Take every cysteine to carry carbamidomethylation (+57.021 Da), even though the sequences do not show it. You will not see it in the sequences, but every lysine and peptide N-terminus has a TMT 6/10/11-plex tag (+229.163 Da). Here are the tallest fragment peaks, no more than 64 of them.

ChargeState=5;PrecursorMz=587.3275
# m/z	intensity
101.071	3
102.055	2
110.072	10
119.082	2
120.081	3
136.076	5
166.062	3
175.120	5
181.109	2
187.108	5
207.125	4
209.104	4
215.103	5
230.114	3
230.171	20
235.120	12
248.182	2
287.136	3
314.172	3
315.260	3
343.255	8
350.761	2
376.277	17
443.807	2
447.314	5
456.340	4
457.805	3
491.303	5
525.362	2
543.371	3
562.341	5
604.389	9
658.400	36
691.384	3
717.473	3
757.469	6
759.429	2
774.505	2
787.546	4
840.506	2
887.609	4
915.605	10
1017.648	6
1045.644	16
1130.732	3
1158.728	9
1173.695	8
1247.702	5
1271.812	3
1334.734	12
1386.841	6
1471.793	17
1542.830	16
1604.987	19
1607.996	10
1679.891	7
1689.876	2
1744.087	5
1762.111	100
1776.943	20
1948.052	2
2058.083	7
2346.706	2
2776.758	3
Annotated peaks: y1 +R 175.12, y4 +ELK 774.51, y8 1247.70, y9 +S 1334.73, y10 +H 1471.79, y11 +A 1542.83, y12 +H 1679.89, y13 +P 1776.94, b1 +I 343.26, b2 +L 456.34, b3 +S 543.37, b4 +D 658.40, b5 +V 757.47, y16-NH3 2058.08, b3-H2O 525.36, b6-H2O 840.51, a1 315.26, int(TQG) 287.14, imm(Q) 101.07, imm(E) 102.06, imm(H) 110.07, cleaved tag 230.17
First choice: ILSDVTQGLPHAHSACLEELKR (almost certain, 99%)
Formula: C122[13C]8H216N34[15N]2O38S; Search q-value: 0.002; Protein's organism: Homo sapiens; Order not shown by the fragments: T6-L9, A15-E18, E19-K21

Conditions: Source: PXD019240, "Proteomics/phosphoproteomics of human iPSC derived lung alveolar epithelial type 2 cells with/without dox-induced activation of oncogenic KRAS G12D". The sample was obtained from Homo sapiens. Sample details: strain: iPSC line with NKX2-1 GFP and SFTPC tdTomato reporters; material: iPSC-derived alveolar epithelial type 2 cells; genotype: doxycycline-inducible KRAS G12D in AAVS1; extract: whole proteome; tmt mix: doxycycline vs vehicle. The sample was digested using trypsin. Mass spectrometer used: Q Exactive HF-X. These are deconvoluted peaks, so an ion of higher charge, the precursor included, can appear at its 1+ m/z.